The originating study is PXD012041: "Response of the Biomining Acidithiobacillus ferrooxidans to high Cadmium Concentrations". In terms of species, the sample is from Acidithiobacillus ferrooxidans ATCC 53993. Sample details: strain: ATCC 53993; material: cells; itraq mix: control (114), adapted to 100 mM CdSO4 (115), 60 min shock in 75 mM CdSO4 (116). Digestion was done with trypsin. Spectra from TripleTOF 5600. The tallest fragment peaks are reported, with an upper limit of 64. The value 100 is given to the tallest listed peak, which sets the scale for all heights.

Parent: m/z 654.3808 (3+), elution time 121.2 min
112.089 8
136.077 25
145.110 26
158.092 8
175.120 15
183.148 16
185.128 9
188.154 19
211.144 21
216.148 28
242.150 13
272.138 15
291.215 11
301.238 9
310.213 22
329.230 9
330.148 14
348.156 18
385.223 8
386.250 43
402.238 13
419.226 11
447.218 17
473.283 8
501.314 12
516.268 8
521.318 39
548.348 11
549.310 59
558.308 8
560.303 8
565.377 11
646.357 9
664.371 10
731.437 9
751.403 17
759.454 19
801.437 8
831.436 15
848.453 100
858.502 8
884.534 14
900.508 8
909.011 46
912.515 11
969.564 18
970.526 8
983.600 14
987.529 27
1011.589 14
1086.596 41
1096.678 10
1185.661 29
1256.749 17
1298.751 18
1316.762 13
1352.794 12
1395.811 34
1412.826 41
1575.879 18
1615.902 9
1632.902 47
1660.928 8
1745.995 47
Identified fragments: y1 +R = 175.120; y4 +LGG = 402.238; y5 +V = 501.314; y6 +Y = 664.371; y7 +S = 751.403; y8 +P = 848.453; y13 = 1412.826; y14 +Y = 1575.879; y15 +G = 1632.902; y16 +L = 1745.995; b1 +[iTRAQ4plex]-A = 216.148; b2 +L = 329.230; b3 +G = 386.250; b4 +Y = 549.310; b5 +P = 646.357; b6 +L = 759.454; b7 +V = 858.502; y1-NH3 = 158.092; y3-NH3 = 272.138; y4-NH3 = 385.223; y8-NH3 = 831.436; y9-NH3 = 987.529; y10-NH3 = 1086.596; y11-NH3 = 1185.661; y12-NH3 = 1298.751; y13-NH3 = 1395.811; y15-NH3 = 1615.902; b9-NH3 = 1096.678; b9-H2O++ = 548.348; a1 = 188.154; a2 = 301.238; a4 = 521.318; internal PL-CO = 183.148; internal PL = 211.144; internal PSYV = 447.218; internal PSYVL = 560.303; internal PLVVR = 565.377; imm(Y) = 136.077; whole tag = 145.110
Peptide: [iTRAQ4plex]-ALGYPLVVRPSYVLGGR
Certainty: 99%
Elemental formula: C89[13C]3H149N24[15N]O22 | Mass error: -8.9 ppm | Bonds covered: 13 of 16 | Protein: Carbamoyl phosphate synthase large chain (carB, A0A2W1K5Q4) | Protein positions: 705-721 | Measured neutral mass: 1960.121 Da | Residues whose order the peaks leave open: V8-R9, L14-G16